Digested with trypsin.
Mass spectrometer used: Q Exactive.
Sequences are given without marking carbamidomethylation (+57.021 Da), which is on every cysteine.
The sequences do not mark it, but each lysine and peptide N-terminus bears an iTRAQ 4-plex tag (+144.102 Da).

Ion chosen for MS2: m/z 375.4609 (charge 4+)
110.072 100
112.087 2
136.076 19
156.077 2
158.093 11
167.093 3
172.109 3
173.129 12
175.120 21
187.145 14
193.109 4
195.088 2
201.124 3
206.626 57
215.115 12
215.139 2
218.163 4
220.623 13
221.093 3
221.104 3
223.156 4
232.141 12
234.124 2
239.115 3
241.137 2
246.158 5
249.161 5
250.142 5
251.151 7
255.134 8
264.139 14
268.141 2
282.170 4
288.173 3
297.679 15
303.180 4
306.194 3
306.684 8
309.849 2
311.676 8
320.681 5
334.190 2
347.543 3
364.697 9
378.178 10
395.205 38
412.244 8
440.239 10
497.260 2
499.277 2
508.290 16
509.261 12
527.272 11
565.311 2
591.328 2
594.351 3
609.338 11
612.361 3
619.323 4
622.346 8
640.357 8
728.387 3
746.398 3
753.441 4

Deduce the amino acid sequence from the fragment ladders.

The precursor is at m/z 375.4609, its charge is 4+, and its neutral mass is 1497.814 Da.

y ions in order from the C-terminus, measured from water plus a proton (19.018):
y1 175.120: +156.102 = R
y2 232.141: +57.021 = G
y3 395.205: +163.064 = Y
y4 508.290: +113.085 = L/I
y5 609.338: +101.048 = T
y6 746.398: +137.060 = H
End of the y ladder to MH+: 752.42 = a gap (residues unknown)

b series (read from the N-terminus; start 1.007, a proton):
b1 246.158: +245.151 = T with the terminal +144.10
b2 303.180: +57.022 = G
b3 440.239: +137.059 = H
b4 527.272: +87.033 = S
b5 640.357: +113.085 = L/I
b6 753.441: +113.084 = L/I

Result: TGHSLLHTLYGR, 1497.817 Da (calculated). Note that the steps do not separate L from I.

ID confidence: near certain
Peak assignments:
| m/z | ion |
|---|---|
| 175.120 | y1 |
| 232.141 | y2 |
| 395.205 | y3 |
| 508.290 | y4 |
| 609.338 | y5 |
| 746.398 | y6 |
| 246.158 | b1 |
| 303.180 | b2 |
| 440.239 | b3 |
| 220.623 | b3^2 |
| 527.272 | b4 |
| 264.139 | b4^2 |
| 640.357 | b5 |
| 320.681 | b5^2 |
| 753.441 | b6 |
| 158.093 | y1-17 |
| 215.115 | y2-17 |
| 378.178 | y3-17 |
| 591.328 | y5-18 |
| 728.387 | y6-18 |
| 364.697 | y6-18^2 |
| 509.261 | b4-18 |
| 255.134 | b4-18^2 |
| 622.346 | b5-18 |
| 311.676 | b5-18^2 |
| 218.163 | a1 |
| 412.244 | a3 |
| 499.277 | a4 |
| 612.361 | a5 |
| 167.093 | GH-28 internal |
| 173.129 | SL-28 internal |
| 187.145 | TL-28 internal |
| 195.088 | GH internal |
| 201.124 | SL internal |
| 215.139 | TL internal |
| 221.093 | YG internal |
| 221.104 | HT-18 internal |
| 223.156 | LH-28 internal |
| 239.115 | HT internal |
| 251.151 | LH internal |
| 110.072 | immonium H |
| 112.087 | immonium R-17 |
| 136.076 | immonium Y |